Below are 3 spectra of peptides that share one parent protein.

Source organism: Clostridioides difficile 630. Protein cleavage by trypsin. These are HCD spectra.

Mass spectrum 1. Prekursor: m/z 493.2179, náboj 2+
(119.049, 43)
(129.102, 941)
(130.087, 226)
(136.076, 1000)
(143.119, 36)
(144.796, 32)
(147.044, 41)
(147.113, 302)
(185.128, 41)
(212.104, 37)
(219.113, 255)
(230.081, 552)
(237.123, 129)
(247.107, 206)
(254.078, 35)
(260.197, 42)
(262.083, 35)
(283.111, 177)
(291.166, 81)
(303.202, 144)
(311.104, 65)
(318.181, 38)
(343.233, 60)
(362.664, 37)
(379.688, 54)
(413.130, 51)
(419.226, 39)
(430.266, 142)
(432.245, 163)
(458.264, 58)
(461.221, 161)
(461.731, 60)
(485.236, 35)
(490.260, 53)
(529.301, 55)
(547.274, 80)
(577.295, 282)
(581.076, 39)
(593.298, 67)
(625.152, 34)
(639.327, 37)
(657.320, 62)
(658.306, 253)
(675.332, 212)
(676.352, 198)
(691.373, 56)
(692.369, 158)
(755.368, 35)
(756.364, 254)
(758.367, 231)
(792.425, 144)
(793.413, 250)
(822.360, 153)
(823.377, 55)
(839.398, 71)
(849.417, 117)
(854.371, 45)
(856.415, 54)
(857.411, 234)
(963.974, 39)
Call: YM(+15.99)QDEGVK
Reliability: 0.99
Annotation: 147.113 is y1, 303.202 is y3, 432.245 is y4, 547.274 is y5, 675.332 is y6, 822.360 is y7, 311.104 is b2, 129.102 is y1-H2O, 130.087 is y1-NH3, 657.320 is y6-H2O, 658.306 is y6-NH3, 758.367 is y7-CH4SO, 247.107 is b2-CH4SO, 283.111 is a2, 461.221 is p-CH4SO++, 136.076 is imm Y

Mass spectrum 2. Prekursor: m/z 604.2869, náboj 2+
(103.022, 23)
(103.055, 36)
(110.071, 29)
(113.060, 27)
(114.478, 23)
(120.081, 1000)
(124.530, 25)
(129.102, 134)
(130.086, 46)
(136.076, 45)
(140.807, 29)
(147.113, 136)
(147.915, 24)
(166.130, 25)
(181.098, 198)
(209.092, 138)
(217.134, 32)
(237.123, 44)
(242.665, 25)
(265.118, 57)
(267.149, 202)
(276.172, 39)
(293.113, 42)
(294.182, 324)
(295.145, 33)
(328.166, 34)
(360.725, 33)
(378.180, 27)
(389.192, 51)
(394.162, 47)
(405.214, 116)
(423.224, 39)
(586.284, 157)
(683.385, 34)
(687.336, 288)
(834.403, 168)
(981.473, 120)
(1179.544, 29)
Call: EPFFTYEFK
Reliability: 0.99
Annotation: 147.113 is y1, 294.182 is y2, 423.224 is y3, 586.284 is y4, 687.336 is y5, 834.403 is y6, 981.473 is y7, 129.102 is y1-H2O, 130.086 is y1-NH3, 276.172 is y2-H2O, 405.214 is y3-H2O, 209.092 is b2-H2O, 237.123 is int. TY-CO, 265.118 is int. TY, 267.149 is int. FF-CO, 293.113 is int. YE, 295.145 is int. FF, 394.162 is int. TYE, 120.081 is imm F, 136.076 is imm Y

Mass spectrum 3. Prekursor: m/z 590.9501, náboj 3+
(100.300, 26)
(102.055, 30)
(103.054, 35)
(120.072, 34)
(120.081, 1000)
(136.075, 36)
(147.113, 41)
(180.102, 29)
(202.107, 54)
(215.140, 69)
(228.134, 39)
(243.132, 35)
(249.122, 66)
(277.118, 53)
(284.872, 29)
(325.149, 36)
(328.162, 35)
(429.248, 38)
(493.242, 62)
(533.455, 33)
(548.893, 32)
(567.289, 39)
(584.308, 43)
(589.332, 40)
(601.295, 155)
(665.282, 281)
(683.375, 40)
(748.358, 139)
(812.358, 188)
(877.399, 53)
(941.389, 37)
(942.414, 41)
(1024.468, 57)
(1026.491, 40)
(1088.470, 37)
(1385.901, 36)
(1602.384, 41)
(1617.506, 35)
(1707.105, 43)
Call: EIINNVFEFGDM(+15.99)QAK
Reliability: 0.99
Annotation: 147.113 is y1, 493.242 is y4, 665.282 is y6, 812.358 is y7, 941.389 is y8, 1088.470 is y9, 243.132 is b2, 584.308 is b5, 683.375 is b6, 601.295 is y6-CH4SO, 748.358 is y7-CH4SO, 877.399 is y8-CH4SO, 1024.468 is y9-CH4SO, 102.055 is a1, 215.140 is a2, 228.134 is int. IN, 249.122 is int. FE-CO, 277.118 is int. FE, 328.162 is int. NNV, 120.081 is imm F

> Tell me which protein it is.
Membrane protein (CD630_10440, Q18AP2).

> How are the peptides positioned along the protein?
YMQDEGVK (41-48), EIINNVFEFGDMQAK (193-207), EPFFTYEFK (278-286).

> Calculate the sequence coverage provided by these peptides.
32 of its 417 residues (8%).